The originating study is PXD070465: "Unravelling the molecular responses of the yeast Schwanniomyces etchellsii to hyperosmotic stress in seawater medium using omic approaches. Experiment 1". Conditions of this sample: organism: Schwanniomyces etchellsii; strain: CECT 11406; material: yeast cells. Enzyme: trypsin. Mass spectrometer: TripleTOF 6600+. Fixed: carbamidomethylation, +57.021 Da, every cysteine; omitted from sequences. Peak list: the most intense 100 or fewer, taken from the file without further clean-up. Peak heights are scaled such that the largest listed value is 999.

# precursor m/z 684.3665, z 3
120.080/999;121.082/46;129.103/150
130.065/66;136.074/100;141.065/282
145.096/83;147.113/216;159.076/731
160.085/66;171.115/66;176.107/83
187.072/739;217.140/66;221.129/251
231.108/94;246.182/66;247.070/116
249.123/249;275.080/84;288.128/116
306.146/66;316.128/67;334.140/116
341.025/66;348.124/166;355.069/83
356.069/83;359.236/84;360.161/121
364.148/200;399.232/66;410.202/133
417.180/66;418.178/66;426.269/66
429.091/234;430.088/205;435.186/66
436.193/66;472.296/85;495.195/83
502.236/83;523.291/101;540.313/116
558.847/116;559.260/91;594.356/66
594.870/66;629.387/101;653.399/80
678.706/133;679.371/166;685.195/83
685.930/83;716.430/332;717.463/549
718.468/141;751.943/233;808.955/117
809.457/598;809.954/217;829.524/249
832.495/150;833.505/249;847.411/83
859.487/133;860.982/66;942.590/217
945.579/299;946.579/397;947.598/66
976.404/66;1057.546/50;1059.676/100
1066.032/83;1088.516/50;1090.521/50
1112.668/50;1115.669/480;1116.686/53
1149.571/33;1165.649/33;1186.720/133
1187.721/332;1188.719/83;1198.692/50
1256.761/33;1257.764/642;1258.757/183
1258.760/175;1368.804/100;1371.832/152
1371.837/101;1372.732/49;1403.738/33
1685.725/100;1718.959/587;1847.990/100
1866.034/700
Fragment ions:
120.080: imm. F
121.082: imm. F iso1
129.103: y1-H2O
147.113: y1
159.076: a2
187.072: b2
246.182: y2
306.146: a3
316.128: b3-H2O
334.140: b3
348.124: internal-TDM
359.236: y6(2+)
360.161: internal-DMI
364.148: internal-FTD
417.180: b4-H2O
435.186: b4
495.195: internal-FTDM
629.387: y12(2+)
717.463: y6
718.468: y6 iso1
808.955: y15(2+)
832.495: y7
859.487: y16(2+)
945.579: y8
1088.516: b11-H2O
1115.669: y10
1186.720: y11
1257.764: y12
1258.757: y12 iso1
1258.760: y12 iso1
1847.990: y17-NH3
Sequences that fit:
- GEFTDMIAAGIIDPFKVVK [0.99]
Mass error: -1.6 ppm
Explained intensity: 43%
Backbone bonds with an ion: 11 of 18
Measured neutral mass: 2050.078 Da
Order not shown by the fragments: G1-E2, D5-I7, G10-I11, P14-V17